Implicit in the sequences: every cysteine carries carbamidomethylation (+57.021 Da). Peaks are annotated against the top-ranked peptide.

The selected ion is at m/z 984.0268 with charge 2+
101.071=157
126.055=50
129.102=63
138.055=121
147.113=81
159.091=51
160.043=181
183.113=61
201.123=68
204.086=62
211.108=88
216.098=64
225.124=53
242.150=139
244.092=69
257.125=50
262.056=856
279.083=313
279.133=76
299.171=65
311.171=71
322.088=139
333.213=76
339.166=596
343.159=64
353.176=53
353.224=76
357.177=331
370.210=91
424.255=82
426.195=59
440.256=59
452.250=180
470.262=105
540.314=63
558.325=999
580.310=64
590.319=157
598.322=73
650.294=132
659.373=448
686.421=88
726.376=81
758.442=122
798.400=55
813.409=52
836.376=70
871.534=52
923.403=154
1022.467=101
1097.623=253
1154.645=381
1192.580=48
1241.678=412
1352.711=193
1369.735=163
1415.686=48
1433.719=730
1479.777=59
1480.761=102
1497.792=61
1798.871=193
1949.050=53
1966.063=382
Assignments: 101.071 -> Imm-Q, 129.102 -> y1-H2O, 147.113 -> y1, 201.123 -> a2, 211.108 -> b2-H2O, 216.098 -> int QS, 242.150 -> int QL, 257.125 -> int QQ, 333.213 -> y3, 339.166 -> b3-H2O, 357.177 -> b3, 370.210 -> int QLQ, 452.250 -> b4-H2O, 470.262 -> b4, 540.314 -> y6-H2O, 558.325 -> y6, 580.310 -> b5-H2O, 598.322 -> b5, 659.373 -> y7, 726.376 -> b6, 758.442 -> y8, 813.409 -> b7, 871.534 -> y9, 1097.623 -> y11, 1154.645 -> y12, 1192.580 -> b11-NH3, 1241.678 -> y13, 1352.711 -> y14-NH3, 1369.735 -> y14, 1479.777 -> y15-H2O, 1480.761 -> y15-NH3, 1497.792 -> y15
Possible peptides: {"EVQLQQSGPELVTPGASVK": "medium, 75%"}

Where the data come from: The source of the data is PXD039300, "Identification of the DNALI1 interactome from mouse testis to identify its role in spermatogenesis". The sample derives from Mus musculus. Protease used: trypsin. The peak lists were processed by MaxQuant, which moves fragments of known charge to their 1+ m/z.